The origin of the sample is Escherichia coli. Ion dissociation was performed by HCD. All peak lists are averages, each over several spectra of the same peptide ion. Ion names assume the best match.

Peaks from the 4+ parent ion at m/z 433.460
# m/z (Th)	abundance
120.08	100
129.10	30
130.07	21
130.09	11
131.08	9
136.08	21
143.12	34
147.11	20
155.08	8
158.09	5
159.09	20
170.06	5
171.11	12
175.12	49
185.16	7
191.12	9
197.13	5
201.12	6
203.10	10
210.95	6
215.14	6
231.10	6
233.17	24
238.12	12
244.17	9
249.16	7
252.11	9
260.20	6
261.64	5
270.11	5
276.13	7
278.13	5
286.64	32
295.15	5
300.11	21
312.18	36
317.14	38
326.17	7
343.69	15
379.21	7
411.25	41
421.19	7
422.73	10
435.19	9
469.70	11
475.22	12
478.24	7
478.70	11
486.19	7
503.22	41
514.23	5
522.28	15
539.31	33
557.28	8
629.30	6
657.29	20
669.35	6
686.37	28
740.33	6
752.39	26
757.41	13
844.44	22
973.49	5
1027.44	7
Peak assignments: 175.12 -> y1+ +R, 312.18 -> y2+ +H, 411.25 -> y3+ +V, 539.31 -> y4+ +Q, 686.37 -> y5+ +F, 343.69 -> y5++, 757.41 -> y6+ +A, 379.21 -> y6++, 844.44 -> y7+ +S, 422.73 -> y7++, 973.49 -> y8+ +E, 317.14 -> b2+ +C[+57.0215]R, 503.22 -> b3+ +W, 252.11 -> b3++, 657.29 -> b5+ +PG, 158.09 -> y1-NH3+, 295.15 -> y2-NH3+, 522.28 -> y4-NH3+, 261.64 -> y4-NH3++, 669.35 -> y5-NH3+, 478.24 -> y8-H2O++, 557.28 -> y10-H2O++, 300.11 -> b2-NH3+, 486.19 -> b3-NH3+, 740.33 -> b6-H2O+, 435.19 -> b7-H2O++, 478.70 -> b8-H2O++, 1027.44 -> b9-H2O+, 514.23 -> b9-H2O++, 475.22 -> a3+, 629.30 -> a5+, 155.08 -> int. PG, 203.10 -> int. TE-CO, 231.10 -> int. TE, 276.13 -> int. FQ, 120.08 -> Imm-F, 159.09 -> Imm-W
Top hit: C[+57.0215]RWPGTESAFQVHR
Match probability: 99%
Not ruled out: nothing close
Formula: C75H111N25O21S
Calculated monoisotopic mass: 1729.8107 Da
Bond coverage: 11 of 13
From protein: Uncharacterized N-acetyltransferase YhbS (yhbS, P63417)
Taxon: Escherichia coli